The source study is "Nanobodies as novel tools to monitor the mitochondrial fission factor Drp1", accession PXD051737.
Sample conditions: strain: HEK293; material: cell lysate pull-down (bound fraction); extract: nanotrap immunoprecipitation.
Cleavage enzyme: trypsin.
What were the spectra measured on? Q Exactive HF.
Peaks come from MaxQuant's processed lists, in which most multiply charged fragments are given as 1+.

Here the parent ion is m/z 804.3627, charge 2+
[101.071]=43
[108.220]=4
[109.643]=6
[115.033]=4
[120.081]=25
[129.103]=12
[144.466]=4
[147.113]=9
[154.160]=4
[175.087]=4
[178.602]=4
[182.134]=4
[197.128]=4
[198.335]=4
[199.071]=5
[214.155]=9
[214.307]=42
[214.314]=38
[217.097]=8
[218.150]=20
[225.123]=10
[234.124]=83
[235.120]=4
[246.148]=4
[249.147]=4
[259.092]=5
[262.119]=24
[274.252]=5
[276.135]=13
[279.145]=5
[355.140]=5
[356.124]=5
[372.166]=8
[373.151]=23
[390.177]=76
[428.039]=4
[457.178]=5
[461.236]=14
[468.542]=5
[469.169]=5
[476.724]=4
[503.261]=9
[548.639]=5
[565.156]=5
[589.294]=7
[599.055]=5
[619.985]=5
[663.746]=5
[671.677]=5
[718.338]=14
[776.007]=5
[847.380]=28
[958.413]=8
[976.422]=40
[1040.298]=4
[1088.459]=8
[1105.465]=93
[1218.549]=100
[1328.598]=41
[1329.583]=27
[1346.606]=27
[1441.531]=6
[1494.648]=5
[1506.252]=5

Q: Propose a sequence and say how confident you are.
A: NFQLEEEEQNEAK
Posterior probability: 99%
Alternatives: none

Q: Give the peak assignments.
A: 147.11: y(1); 218.15: y(2); 461.24: y(4); 589.29: y(5); 718.34: y(6); 847.38: y(7); 976.42: y(8); 1105.47: y(9); 1218.55: y(10); 1346.61: y(11); 262.12: b(2); 390.18: b(3); 503.26: b(4); 129.10: y(1)-18; 958.41: y(8)-18; 1328.60: y(11)-18; 1329.58: y(11)-17; 372.17: b(3)-18; 373.15: b(3)-17; 234.12: a(2); 259.09: internal EE; 276.14: internal FQ; 101.07: Imm-Q; 120.08: Imm-F

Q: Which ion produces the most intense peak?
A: What appears at m/z 1218.549 is y(10), namely the last 10 residues (LEEEEQNEAK), charge 1+.

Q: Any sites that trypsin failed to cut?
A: The peptide contains none.

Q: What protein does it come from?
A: NEDD8 ultimate buster 1 (NUB1, Q9Y5A7), residues 168 to 180.

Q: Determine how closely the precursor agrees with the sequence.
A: The error is -0.2 ppm, given a calculated m/z of 804.3628.